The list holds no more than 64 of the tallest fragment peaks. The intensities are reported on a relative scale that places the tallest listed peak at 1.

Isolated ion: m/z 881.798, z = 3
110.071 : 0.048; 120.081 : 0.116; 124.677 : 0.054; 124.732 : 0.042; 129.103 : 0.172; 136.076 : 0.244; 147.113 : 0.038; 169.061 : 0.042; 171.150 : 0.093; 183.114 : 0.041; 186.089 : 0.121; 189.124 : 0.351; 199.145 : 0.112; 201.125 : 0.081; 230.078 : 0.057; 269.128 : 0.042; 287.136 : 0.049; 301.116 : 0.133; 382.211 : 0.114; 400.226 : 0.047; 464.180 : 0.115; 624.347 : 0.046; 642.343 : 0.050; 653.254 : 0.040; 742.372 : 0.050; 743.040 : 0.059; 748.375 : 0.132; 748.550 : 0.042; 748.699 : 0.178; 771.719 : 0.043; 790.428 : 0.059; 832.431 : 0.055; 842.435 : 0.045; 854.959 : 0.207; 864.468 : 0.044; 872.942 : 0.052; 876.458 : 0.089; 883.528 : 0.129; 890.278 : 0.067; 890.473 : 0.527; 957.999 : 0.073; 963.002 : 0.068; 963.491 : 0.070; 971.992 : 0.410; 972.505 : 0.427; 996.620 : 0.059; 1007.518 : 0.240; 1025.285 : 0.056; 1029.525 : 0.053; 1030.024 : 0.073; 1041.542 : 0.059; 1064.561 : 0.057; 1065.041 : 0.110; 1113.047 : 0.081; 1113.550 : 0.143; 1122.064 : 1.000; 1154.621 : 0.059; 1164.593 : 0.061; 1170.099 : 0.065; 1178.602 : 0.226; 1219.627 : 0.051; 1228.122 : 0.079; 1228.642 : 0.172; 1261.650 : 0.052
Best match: GQTIIEKILSSHSGQEAYANDIVVA (99%)
Mods: none
Chemical formula: C115H187N31O40
Monoisotopic mass: 2642.3552 Da
Intensity explained: 67%
Bond coverage: 14 of 24
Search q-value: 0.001
Protein: 3-isopropylmalate dehydratase large subunit (leuC, A0A1M6ISZ5)
Neutral mass: 2642.372 Da
Peptide ends: one end was not made by the enzyme
Annotated peaks:
110.071 : 0.048 = H immonium; 120.081 : 0.116 = ?; 124.677 : 0.054 = ?; 124.732 : 0.042 = ?; 129.103 : 0.172 = ?; 136.076 : 0.244 = Y immonium; 147.113 : 0.038 = ?; 169.061 : 0.042 = b2-NH3; 171.150 : 0.093 = internal-VV-CO; 183.114 : 0.041 = internal-LS-H2O; 186.089 : 0.121 = b2; 189.124 : 0.351 = y2; 199.145 : 0.112 = internal-VV; 201.125 : 0.081 = internal-LS; 230.078 : 0.057 = internal-ND; 269.128 : 0.042 = b3-H2O; 287.136 : 0.049 = b3; 301.116 : 0.133 = internal-AND; 382.211 : 0.114 = b4-H2O; 400.226 : 0.047 = b4; 464.180 : 0.115 = internal-YAND; 624.347 : 0.046 = b6-H2O; 642.343 : 0.050 = b6; 653.254 : 0.040 = ?; 742.372 : 0.050 = ?; 743.040 : 0.059 = ?; 748.375 : 0.132 = ?; 748.550 : 0.042 = ?; 748.699 : 0.178 = ?; 771.719 : 0.043 = ?; 790.428 : 0.059 = b15 2+; 832.431 : 0.055 = ?; 842.435 : 0.045 = ?; 854.959 : 0.207 = b16 2+; 864.468 : 0.044 = ?; 872.942 : 0.052 = ?; 876.458 : 0.089 = ?; 883.528 : 0.129 = b8; 890.278 : 0.067 = ?; 890.473 : 0.527 = b17 2+; 957.999 : 0.073 = ?; 963.002 : 0.068 = b18-H2O 2+; 963.491 : 0.070 = b18-NH3 2+; 971.992 : 0.410 = b18 2+; 972.505 : 0.427 = ?; 996.620 : 0.059 = b9; 1007.518 : 0.240 = b19 2+; 1025.285 : 0.056 = ?; 1029.525 : 0.053 = ?; 1030.024 : 0.073 = ?; 1041.542 : 0.059 = ?; 1064.561 : 0.057 = ?; 1065.041 : 0.110 = ?; 1113.047 : 0.081 = b21-H2O 2+; 1113.550 : 0.143 = b21-NH3 2+; 1122.064 : 1.000 = b21 2+; 1154.621 : 0.059 = ?; 1164.593 : 0.061 = ?; 1170.099 : 0.065 = b22-NH3 2+; 1178.602 : 0.226 = b22 2+; 1219.627 : 0.051 = b23-NH3 2+; 1228.122 : 0.079 = b23 2+; 1228.642 : 0.172 = ?; 1261.650 : 0.052 = ?

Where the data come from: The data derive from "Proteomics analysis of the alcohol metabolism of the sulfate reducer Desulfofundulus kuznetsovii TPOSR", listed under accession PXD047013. Sample source (organism): Desulfofundulus sp. TPOSR. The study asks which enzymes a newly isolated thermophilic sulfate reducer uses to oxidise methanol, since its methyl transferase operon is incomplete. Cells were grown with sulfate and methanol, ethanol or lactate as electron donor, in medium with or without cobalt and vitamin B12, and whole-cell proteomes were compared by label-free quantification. For digestion, trypsin was used. The instrument was Orbitrap Exploris 480, and the fragmentation method was HCD.